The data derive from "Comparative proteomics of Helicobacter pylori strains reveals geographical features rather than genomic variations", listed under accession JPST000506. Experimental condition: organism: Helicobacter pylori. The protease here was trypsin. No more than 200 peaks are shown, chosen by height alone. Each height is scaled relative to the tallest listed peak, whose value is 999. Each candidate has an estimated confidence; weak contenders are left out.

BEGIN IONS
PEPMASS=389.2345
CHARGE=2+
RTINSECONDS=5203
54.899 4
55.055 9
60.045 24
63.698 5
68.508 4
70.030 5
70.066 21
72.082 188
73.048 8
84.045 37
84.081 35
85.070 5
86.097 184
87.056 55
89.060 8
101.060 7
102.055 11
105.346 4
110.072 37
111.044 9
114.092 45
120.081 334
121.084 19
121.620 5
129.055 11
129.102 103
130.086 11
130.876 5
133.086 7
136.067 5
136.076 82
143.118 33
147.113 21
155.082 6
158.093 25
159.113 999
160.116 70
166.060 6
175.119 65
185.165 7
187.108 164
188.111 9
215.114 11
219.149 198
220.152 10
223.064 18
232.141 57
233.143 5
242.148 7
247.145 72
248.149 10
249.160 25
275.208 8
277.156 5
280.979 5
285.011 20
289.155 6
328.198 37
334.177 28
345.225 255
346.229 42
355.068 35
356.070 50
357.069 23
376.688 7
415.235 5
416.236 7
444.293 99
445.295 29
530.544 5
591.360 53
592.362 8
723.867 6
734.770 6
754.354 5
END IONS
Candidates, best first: {"SVFVIGR": 0.99}
Modified residues: none
Monoisotopic mass: 776.4545 Da
Precursor mass error: -0.0 ppm
Intensity explained: 78%
Cleavages seen: 5 of 6
Peak identities:
mz,ion
159.113,a(2)
120.081,imm F
345.225,y(3)
219.149,int VF-CO
72.082,imm V
86.097,imm L/I
187.108,b(2)
444.293,y(4)
247.145,int VF
160.116,a(2) isotope
175.119,y(1)
232.141,y(2)
591.360,y(5)
346.229,y(3) isotope
328.198,y(3)-NH3
445.295,y(4) isotope
334.177,b(3)
158.093,y(1)-NH3
60.045,a(1)
121.084,imm F isotope
215.114,y(2)-NH3
220.152,int VF-CO isotope
248.149,int VF isotope
188.111,b(2) isotope
592.362,y(5) isotope
415.235,b(4)-H2O
233.143,y(2) isotope